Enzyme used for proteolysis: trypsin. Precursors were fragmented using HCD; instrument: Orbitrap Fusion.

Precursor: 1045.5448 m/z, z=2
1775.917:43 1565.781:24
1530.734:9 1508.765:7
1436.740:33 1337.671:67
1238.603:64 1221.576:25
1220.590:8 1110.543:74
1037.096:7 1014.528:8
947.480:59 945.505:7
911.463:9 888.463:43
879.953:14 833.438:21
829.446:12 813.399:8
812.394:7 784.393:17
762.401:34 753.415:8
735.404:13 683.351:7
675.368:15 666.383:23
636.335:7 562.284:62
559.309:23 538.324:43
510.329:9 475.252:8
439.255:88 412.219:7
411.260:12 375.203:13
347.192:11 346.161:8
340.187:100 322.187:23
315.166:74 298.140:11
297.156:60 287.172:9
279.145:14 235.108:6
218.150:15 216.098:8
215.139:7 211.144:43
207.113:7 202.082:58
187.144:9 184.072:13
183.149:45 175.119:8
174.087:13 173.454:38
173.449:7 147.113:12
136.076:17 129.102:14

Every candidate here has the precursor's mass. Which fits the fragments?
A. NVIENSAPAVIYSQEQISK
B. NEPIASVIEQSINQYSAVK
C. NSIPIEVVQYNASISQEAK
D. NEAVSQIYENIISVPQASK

Which one? C, NSIPIEVVQYNASISQEAK.

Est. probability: 99%
Identified fragments:
int PIE 340.187
int PIEV 439.255
y(10) 1110.543
b(3) 315.166
y(12) 1337.671
y(11) 1238.603
y(5) 562.284
b(3)-H2O 297.156
y(9) 947.480
b(2) 202.082
int IP-CO 183.149
int PIEVV 538.324
y(16) 1775.917
y(16)++ 888.463
int IP 211.144
y(7) 762.401
y(13) 1436.740
y(11)-NH3 1221.576
y(14) 1565.781
int PIEVVQ 666.383
y(8) 833.438
Y immonium 136.076
y(2) 218.150
y(6) 675.368
y(16)-NH3++ 879.953
y(1)-H2O 129.102
b(7)-H2O 735.404
b(2)-H2O 184.072
a(2) 174.087
y(1) 147.113
int SIPI 411.260
b(3)-NH3 298.140
y(3) 347.192
a(3) 287.172
b(7) 753.415
y(11)-H2O 1220.590
y(4) 475.252
int SQ 216.098
b(6)-H2O 636.335
b(4) 412.219